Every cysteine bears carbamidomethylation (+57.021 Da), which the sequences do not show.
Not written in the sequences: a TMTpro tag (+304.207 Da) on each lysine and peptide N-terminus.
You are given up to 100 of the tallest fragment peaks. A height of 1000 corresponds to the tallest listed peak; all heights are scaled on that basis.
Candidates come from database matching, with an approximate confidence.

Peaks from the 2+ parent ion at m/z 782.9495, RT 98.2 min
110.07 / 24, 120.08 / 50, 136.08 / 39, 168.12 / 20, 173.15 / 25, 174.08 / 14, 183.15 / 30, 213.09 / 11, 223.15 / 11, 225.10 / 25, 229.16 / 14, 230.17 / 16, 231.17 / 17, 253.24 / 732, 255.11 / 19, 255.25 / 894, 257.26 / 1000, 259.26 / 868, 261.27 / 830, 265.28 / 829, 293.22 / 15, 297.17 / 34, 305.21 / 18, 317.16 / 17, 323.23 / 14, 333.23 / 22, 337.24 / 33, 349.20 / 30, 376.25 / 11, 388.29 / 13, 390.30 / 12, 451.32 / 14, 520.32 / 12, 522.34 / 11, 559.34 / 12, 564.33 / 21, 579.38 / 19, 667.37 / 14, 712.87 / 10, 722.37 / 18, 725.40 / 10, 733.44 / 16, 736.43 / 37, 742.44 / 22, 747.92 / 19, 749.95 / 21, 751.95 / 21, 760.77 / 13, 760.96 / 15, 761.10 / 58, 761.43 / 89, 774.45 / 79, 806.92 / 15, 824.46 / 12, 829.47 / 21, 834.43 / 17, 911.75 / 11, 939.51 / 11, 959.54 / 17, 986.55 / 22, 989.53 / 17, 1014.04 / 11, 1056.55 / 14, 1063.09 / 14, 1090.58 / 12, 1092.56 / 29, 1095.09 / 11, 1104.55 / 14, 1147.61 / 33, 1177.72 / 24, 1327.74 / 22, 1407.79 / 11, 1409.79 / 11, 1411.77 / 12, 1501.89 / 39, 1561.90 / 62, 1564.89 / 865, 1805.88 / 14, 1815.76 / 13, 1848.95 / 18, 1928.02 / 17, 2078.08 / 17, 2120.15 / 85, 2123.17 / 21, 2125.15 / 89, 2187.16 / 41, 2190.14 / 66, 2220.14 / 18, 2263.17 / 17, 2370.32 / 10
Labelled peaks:
y1	451.32
y2	579.38
y3	742.44
y4	829.47
y6	1090.58
y7	1147.61
b4	736.43
y3-NH3	725.40
a1	390.30
precursor-NH3++	774.45
precursor	1564.89
immonium Y	136.08
cleaved tag	305.21
Assignment: LGNFSYQK - strong, 90%
Chemical formula: C60[13C]14H115N13[15N]4O19
Calculated mass: 1563.8906 Da
Backbone bonds with an ion: 6 of 7
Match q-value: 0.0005
Precursor neutral mass: 1563.884 Da
Residues the ladder does not order: N3-F4

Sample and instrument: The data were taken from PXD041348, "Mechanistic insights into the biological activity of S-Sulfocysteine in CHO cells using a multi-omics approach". The sample analysed here came from Cricetulus griseus. Sample details: run type: fraction series; strain: CHO-K1 GS; material: cells; extract: tryptic peptides, high pH reversed-phase fraction; fraction: fraction 4. Digestion of the proteins employed trypsin. Analysis was carried out on timsTOF Pro.